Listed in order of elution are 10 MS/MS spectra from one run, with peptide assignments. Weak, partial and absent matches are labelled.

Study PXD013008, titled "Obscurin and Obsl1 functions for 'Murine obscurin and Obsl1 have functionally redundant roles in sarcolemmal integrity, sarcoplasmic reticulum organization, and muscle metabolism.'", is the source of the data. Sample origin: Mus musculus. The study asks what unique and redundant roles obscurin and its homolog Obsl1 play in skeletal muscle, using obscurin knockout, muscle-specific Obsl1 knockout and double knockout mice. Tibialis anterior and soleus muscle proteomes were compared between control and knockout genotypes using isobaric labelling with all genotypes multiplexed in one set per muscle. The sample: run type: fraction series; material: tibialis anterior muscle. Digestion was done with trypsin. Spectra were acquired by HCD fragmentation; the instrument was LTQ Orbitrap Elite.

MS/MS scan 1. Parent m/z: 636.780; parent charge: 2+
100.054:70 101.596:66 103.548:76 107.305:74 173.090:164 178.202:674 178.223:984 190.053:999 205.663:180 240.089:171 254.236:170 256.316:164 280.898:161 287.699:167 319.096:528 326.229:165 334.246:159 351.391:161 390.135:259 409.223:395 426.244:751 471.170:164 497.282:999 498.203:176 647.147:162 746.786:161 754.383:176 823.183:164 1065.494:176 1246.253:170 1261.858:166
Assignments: 426.244 = y4; 497.282 = y5 +A; 754.383 = y8 +AAD; 190.053 = b1 +[+42.0106]-M[+15.9949]; 319.096 = b2 +E; 390.135 = b3 +A; 409.223 = y4-NH3; 1065.494 = y11-H2O
Interpretation: [+42.0106]-M[+15.9949]EAEAADAPPGR
Assignment confidence: 0.99

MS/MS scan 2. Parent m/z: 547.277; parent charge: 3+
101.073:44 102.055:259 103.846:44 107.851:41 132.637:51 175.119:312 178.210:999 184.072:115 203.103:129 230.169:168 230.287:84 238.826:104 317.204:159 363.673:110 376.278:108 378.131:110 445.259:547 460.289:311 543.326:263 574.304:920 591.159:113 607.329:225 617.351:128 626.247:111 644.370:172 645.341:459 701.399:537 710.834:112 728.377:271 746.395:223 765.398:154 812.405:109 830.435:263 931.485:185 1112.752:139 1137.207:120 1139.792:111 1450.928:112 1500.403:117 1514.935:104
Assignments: 175.119 = y1 +R; 460.289 = y4 +ATL; 607.329 = y5 +M[+15.9949]; 765.398 = y7 +GT; 317.204 = b1 +[+229.1629]-S; 445.259 = b2 +Q; 574.304 = b3 +E; 645.341 = b4 +A; 746.395 = b5 +T; 543.326 = y5-CH4SO; 644.370 = y6-CH4SO; 701.399 = y7-CH4SO; 830.435 = y8-CH4SO; 931.485 = y9-CH4SO; 728.377 = b5-H2O; 617.351 = a4; 101.073 = immonium Q; 102.055 = immonium E; 230.169 = cleaved tag
Interpretation: [+229.1629]-SQEATEGTM[+15.9949]ATLR
Assignment confidence: 0.99

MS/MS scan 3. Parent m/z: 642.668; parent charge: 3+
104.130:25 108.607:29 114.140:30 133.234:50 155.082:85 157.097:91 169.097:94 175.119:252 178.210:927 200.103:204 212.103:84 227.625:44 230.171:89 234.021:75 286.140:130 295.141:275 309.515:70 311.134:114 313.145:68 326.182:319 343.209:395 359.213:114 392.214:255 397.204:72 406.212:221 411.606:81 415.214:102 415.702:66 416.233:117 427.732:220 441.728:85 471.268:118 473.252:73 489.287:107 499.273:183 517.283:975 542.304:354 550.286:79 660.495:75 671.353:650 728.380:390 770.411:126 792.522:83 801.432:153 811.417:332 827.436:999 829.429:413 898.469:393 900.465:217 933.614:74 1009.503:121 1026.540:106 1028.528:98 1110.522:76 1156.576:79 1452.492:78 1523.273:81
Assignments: 175.119 = y1 +R; 343.209 = y3 +PA; 471.268 = y4 +Q; 542.304 = y5 +A; 770.411 = y7 +VE; 827.436 = y8 +G; 898.469 = y9 +A; 1026.540 = y10 +Q; 359.213 = b1 +[+229.1629]-E; 416.233 = b2 +G; 517.283 = b3 +T; 671.353 = b5 +PG; 728.380 = b6 +G; 829.429 = b7 +T; 900.465 = b8 +A; 1028.528 = b9 +Q; 1156.576 = b11 +AG; 326.182 = y3-NH3; 227.625 = y4-NH3++; 1009.503 = y10-NH3; 499.273 = b3-H2O; 811.417 = b7-H2O; 489.287 = a3; 801.432 = a7; 155.082 = int(PG); 157.097 = int(GV); 169.097 = int(PA); 200.103 = int(AQ); 212.103 = int(PGG); 286.140 = int(GVE); 230.171 = cleaved tag
Interpretation: [+229.1629]-EGTPGGTAQAGVEAQPAR
Assignment confidence: 0.99

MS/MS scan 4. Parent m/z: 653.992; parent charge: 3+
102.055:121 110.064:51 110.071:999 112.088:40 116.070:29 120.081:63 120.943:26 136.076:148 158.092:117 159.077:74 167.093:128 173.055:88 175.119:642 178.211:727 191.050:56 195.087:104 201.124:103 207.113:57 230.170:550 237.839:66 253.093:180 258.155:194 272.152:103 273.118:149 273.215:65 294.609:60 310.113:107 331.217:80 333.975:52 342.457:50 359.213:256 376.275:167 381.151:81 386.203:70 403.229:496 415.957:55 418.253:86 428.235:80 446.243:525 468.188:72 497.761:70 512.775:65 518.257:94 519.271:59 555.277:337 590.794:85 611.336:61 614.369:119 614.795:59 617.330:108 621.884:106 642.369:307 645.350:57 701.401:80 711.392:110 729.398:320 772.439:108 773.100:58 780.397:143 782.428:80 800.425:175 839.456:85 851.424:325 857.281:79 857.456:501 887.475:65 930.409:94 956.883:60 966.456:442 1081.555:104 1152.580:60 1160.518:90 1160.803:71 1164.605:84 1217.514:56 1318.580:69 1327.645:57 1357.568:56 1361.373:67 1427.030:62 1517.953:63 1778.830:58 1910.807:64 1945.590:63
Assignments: 175.119 = y1 +R; 403.229 = y3 +LD; 518.257 = y4 +D; 617.330 = y5 +V; 780.397 = y6 +Y; 851.424 = y7 +A; 966.456 = y8 +D; 1160.518 = y10 +GH; 1318.580 = y12 +SA; 359.213 = b1 +[+229.1629]-E; 446.243 = b2 +S; 642.369 = b4 +PV; 729.398 = b5 +S; 800.425 = b6 +A; 857.456 = b7 +G; 497.761 = b8++ +H; 555.277 = b9++ +D; 590.794 = b10++ +A; 158.092 = y1-NH3; 273.118 = y2-NH3; 386.203 = y3-NH3; 428.235 = b2-H2O; 711.392 = b5-H2O; 782.428 = b6-H2O; 839.456 = b7-H2O; 331.217 = a1; 418.253 = a2; 614.369 = a4; 701.401 = a5; 772.439 = a6; 159.077 = int(SA); 167.093 = int(GH-CO); 195.087 = int(GH); 253.093 = int(HD); 310.113 = int(GHD); 381.151 = int(AGHD); 102.055 = immonium E; 110.071 = immonium H; 112.088 = immonium R-NH3; 136.076 = immonium Y; 230.170 = cleaved tag
Interpretation: [+229.1629]-ESPVSAGHDAYVDLDR
Assignment confidence: 0.99

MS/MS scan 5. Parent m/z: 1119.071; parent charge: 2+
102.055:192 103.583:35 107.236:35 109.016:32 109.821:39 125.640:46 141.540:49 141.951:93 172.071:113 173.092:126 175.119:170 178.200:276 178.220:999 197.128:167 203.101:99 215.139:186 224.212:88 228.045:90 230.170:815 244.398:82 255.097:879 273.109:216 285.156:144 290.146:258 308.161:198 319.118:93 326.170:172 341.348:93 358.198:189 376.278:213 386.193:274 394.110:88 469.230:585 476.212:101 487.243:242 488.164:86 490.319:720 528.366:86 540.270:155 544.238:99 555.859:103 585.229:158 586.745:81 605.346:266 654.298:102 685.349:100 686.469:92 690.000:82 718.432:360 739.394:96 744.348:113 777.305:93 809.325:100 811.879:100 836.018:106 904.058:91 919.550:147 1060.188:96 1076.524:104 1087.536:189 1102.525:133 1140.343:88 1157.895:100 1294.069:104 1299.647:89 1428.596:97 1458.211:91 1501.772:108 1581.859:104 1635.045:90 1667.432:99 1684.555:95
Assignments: 376.278 = y1 +K[+229.1629]; 490.319 = y2 +N; 605.346 = y3 +D; 718.432 = y4 +I; 273.109 = b2 +[+42.0106]-TE; 386.193 = b3 +I; 487.243 = b4 +T; 744.348 = b7 +AEG; 255.097 = b2-H2O; 469.230 = b4-H2O; 540.270 = b5-H2O; 358.198 = a3; 102.055 = immonium E; 230.170 = cleaved tag
Interpretation: [+42.0106]-TEITAEGNASTTTTVIDNK[+229.1629]
Assignment confidence: 0.90

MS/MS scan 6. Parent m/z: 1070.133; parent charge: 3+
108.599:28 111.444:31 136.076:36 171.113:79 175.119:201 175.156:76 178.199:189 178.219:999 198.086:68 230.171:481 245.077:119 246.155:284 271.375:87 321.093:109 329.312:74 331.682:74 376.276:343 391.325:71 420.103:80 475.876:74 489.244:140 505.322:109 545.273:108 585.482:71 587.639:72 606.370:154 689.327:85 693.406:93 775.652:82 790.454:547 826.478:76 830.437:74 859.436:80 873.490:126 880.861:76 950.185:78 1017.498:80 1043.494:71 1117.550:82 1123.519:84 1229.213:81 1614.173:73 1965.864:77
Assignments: 376.276 = y1 +K[+229.1629]; 505.322 = y2 +E; 606.370 = y3 +T; 693.406 = y4 +S; 790.454 = y5 +P; 321.093 = b2 +[+42.0106]-MM[+15.9949]; 873.490 = y6-CH4SO; 136.076 = immonium Y; 230.171 = cleaved tag
Interpretation: [+42.0106]-MM[+15.9949]NNSNYSDASGLGLVDEADEM[+15.9949]PSTEK[+229.1629]
Assignment confidence: 0.35
Other candidates: [+42.0106]-M[+15.9949]MNNSNYSDASGLGLVDEADEM[+15.9949]PSTEK[+229.1629] - 0.20; another sequence or form - 0.45
Localization is not certain.

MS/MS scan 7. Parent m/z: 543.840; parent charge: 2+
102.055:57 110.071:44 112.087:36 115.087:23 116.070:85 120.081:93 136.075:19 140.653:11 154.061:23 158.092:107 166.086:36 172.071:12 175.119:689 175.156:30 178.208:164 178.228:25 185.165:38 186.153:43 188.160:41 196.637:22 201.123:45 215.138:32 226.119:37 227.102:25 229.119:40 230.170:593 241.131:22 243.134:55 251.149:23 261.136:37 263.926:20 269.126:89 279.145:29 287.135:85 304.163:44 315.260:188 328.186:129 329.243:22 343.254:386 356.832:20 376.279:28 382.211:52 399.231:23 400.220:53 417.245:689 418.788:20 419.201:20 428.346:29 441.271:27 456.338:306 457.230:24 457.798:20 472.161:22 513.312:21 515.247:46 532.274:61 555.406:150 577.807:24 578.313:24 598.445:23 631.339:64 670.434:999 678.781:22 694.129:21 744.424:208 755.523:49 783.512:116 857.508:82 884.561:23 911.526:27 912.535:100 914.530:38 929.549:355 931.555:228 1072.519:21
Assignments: 175.119 = y1 +R; 304.163 = y2 +E; 417.245 = y3 +L; 532.274 = y4 +D; 631.339 = y5 +V; 744.424 = y6 +L; 343.254 = b1 +[+229.1629]-I; 456.338 = b2 +L; 555.406 = b3 +V; 670.434 = b4 +D; 783.512 = b5 +L; 158.092 = y1-NH3; 287.135 = y2-NH3; 399.231 = y3-H2O; 400.220 = y3-NH3; 515.247 = y4-NH3; 315.260 = a1; 428.346 = a2; 755.523 = a5; 201.123 = int(DL-CO); 215.138 = int(LE-CO); 229.119 = int(DL); 243.134 = int(LE); 328.186 = int(LVD); 441.271 = int(LVDL); 457.230 = int(VDLE); 102.055 = immonium E; 112.087 = immonium R-NH3; 230.170 = cleaved tag
Interpretation: [+229.1629]-ILVDLER
Assignment confidence: 0.99

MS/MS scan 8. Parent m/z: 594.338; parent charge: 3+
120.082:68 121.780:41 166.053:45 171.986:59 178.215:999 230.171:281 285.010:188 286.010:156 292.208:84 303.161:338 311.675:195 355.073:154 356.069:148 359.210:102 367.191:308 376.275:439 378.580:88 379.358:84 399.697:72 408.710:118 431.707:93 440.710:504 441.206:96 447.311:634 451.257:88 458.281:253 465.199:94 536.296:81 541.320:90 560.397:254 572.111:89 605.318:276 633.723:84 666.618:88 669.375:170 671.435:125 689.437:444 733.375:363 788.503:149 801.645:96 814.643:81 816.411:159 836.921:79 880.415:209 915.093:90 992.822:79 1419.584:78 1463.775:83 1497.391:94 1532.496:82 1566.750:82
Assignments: 376.275 = y1 +K[+229.1629]; 447.311 = y2 +A; 560.397 = y3 +L; 689.437 = y4 +E; 788.503 = y5 +V; 359.210 = b1 +[+229.1629]-E; 458.281 = b2 +V; 605.318 = b3 +M[+15.9949]; 733.375 = b4 +Q; 880.415 = b5 +M[+15.9949]; 671.435 = y4-H2O; 541.320 = b3-CH4SO; 669.375 = b4-CH4SO; 816.411 = b5-CH4SO; 230.171 = cleaved tag
Interpretation: [+229.1629]-EVM[+15.9949]QM[+15.9949]LVELAK[+229.1629]
Assignment confidence: 0.99

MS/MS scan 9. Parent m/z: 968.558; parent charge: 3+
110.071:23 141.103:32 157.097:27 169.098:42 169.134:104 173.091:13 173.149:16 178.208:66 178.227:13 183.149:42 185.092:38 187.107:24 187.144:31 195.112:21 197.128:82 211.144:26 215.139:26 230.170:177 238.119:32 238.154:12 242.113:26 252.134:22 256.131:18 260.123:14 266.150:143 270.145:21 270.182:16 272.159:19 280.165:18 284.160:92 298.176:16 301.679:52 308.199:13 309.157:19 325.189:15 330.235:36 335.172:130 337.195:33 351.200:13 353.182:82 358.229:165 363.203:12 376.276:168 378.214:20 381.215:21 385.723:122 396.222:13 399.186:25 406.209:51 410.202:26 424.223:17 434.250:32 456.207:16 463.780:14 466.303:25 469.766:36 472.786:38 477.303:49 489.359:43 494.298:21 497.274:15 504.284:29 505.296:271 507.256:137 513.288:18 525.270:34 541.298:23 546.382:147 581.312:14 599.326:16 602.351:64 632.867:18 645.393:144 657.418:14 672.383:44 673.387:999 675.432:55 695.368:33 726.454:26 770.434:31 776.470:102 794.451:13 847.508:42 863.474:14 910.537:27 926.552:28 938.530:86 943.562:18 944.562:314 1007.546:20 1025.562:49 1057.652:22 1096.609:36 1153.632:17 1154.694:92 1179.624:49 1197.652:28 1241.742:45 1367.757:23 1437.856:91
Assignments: 376.276 = y1 +K[+229.1629]; 489.359 = y2 +L; 546.382 = y3 +G; 675.432 = y4 +E; 776.470 = y5 +T; 847.508 = y6 +A; 944.562 = y7 +P; 472.786 = y7++; 1057.652 = y8 +L; 1154.694 = y9 +P; 1241.742 = y10 +S; 1437.856 = y12 +PV; 358.229 = b1 +[+229.1629]-Q; 505.296 = b2 +F; 602.351 = b3 +P; 673.387 = b4 +A; 770.434 = b5 +P; 938.530 = b7 +PA; 1025.562 = b8 +S; 1096.609 = b9 +A; 1197.652 = b10 +T; 1367.757 = b12 +LG; 657.418 = y4-H2O; 926.552 = y7-H2O; 463.780 = y7-H2O++; 1007.546 = b8-H2O; 1179.624 = b10-H2O; 330.235 = a1; 477.303 = a2; 645.393 = a4; 910.537 = a7; 141.103 = int(PA-CO); 157.097 = int(GV); 169.098 = int(PA); 169.134 = int(VP-CO); 173.091 = int(AT); 183.149 = int(PL-CO); 185.092 = int(SP); 187.107 = int(VS); 187.144 = int(TL-CO); 195.112 = int(PP); 197.128 = int(VP); 211.144 = int(PL); 215.139 = int(TL); 238.119 = int(PAS-H2O); 242.113 = int(SAT-H2O); 252.134 = int(PAT-H2O); 256.131 = int(PAS); 260.123 = int(SAT); 266.150 = int(PAP); 270.145 = int(PAT); 270.182 = int(LGV); 272.159 = int(TLG); 280.165 = int(SPL-H2O); 284.160 = int(PVS); 298.176 = int(SPL); 308.199 = int(PLP); 353.182 = int(PPAS); 363.203 = int(PAPP); 381.215 = int(PVSP); 399.186 = int(PATE); 424.223 = int(PPASA); 456.207 = int(PATEG); 494.298 = int(PVSPL); 525.270 = int(PPASAT); 541.298 = int(PASATL); 230.170 = cleaved tag
Interpretation: [+229.1629]-QFPAPPASATLGVPVSPLPATEGLK[+229.1629]
Assignment confidence: 0.99

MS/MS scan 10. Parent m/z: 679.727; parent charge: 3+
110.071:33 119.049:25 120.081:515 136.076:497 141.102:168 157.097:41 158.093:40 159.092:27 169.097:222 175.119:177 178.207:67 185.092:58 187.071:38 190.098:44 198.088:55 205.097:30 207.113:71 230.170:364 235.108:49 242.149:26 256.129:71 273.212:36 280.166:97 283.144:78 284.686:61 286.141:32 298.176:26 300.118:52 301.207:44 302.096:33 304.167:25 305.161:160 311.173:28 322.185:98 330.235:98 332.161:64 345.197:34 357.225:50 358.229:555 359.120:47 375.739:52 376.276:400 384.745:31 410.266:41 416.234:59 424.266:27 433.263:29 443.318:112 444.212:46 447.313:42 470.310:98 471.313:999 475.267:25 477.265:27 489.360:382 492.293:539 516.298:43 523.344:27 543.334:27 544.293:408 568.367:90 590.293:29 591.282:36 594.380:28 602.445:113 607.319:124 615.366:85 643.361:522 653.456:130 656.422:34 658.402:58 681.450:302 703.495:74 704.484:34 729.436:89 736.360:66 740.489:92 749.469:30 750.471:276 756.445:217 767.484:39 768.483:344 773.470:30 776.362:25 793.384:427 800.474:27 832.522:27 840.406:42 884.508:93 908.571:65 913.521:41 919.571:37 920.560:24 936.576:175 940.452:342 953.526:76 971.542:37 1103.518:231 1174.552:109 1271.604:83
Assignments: 376.276 = y1 +K[+229.1629]; 489.360 = y2 +L; 602.445 = y3 +L; 703.495 = y4 +T; 919.571 = y6 +SE; 345.197 = b1 +[+229.1629]-D; 416.234 = b2 +A; 544.293 = b3 +Q; 643.361 = b4 +V; 756.445 = b5 +L; 884.508 = b6 +Q; 971.542 = b7 +S; 953.526 = b7-H2O; 516.298 = a3; 615.366 = a4; 120.081 = immonium F; 230.170 = cleaved tag
Interpretation: [+229.1629]-DAQVLQSFSETLLK[+229.1629]
Assignment confidence: 0.99
Probably mixed in: [+229.1629]-QLPLSPAYFGEDGIFR, 3+, precursor 680.36. Ions: 175.119 = y1; 322.185 = y2; 471.313 = b2; 492.293 = y4; 568.367 = b3; 607.319 = y5; 681.450 = b4; 736.360 = y6; 768.483 = b5; 793.384 = y7; 936.576 = b7; 940.452 = y8; 1103.518 = y9; 1174.552 = y10; 1271.604 = y11